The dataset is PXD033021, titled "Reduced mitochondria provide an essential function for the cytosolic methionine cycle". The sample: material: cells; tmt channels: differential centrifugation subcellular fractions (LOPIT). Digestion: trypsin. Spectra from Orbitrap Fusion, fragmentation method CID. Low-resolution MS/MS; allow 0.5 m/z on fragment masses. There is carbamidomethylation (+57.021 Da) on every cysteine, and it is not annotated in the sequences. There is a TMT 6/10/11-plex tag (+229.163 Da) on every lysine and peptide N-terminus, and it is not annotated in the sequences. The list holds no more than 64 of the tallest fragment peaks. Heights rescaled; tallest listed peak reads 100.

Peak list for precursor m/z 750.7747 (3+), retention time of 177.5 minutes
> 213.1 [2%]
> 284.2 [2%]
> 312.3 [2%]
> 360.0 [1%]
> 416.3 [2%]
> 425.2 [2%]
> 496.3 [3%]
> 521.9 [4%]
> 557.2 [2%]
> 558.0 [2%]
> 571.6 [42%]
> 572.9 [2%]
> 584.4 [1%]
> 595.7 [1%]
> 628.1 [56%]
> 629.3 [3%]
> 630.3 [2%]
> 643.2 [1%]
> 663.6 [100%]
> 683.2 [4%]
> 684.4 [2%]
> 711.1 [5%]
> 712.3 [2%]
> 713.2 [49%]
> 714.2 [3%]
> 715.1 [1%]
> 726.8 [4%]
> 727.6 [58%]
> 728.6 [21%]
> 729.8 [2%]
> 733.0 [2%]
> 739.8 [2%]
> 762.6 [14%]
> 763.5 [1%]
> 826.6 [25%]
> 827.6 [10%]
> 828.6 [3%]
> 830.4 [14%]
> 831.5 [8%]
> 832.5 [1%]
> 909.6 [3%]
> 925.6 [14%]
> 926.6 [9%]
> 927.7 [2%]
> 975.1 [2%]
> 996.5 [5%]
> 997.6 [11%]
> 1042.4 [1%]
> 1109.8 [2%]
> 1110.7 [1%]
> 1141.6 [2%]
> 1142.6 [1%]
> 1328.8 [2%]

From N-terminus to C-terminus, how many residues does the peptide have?
It has 19 residues.

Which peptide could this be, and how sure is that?
AAPDVFPDVLAVVPTLIQR
Confidence in the match: 0.99

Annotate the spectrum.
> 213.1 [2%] unknown
> 284.2 [2%] unknown
> 312.3 [2%] unknown
> 360.0 [1%] unknown
> 416.3 [2%] y3
> 425.2 [2%] unknown
> 496.3 [3%] unknown
> 521.9 [4%] b8^2
> 557.2 [2%] unknown
> 558.0 [2%] unknown
> 571.6 [42%] b9^2
> 572.9 [2%] unknown
> 584.4 [1%] unknown
> 595.7 [1%] unknown
> 628.1 [56%] b10^2
> 629.3 [3%] unknown
> 630.3 [2%] unknown
> 643.2 [1%] unknown
> 663.6 [100%] b11^2
> 683.2 [4%] b5
> 684.4 [2%] b5 13C
> 711.1 [5%] y13^2
> 712.3 [2%] unknown
> 713.2 [49%] b12^2
> 714.2 [3%] unknown
> 715.1 [1%] unknown
> 726.8 [4%] unknown
> 727.6 [58%] y6
> 728.6 [21%] y6 13C
> 729.8 [2%] unknown
> 733.0 [2%] unknown
> 739.8 [2%] unknown
> 762.6 [14%] b13^2
> 763.5 [1%] unknown
> 826.6 [25%] y7
> 827.6 [10%] y7 13C
> 828.6 [3%] unknown
> 830.4 [14%] b6
> 831.5 [8%] b6 13C
> 832.5 [1%] unknown
> 909.6 [3%] unknown
> 925.6 [14%] y8
> 926.6 [9%] y8 13C
> 927.7 [2%] unknown
> 975.1 [2%] unknown
> 996.5 [5%] y9
> 997.6 [11%] unknown
> 1042.4 [1%] unknown
> 1109.8 [2%] y10
> 1110.7 [1%] y10 13C
> 1141.6 [2%] b9
> 1142.6 [1%] b9 13C
> 1328.8 [2%] unknown

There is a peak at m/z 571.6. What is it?
m/z 571.6, ion b9^2, the first 9 residues (AAPDVFPDV), charge 2+.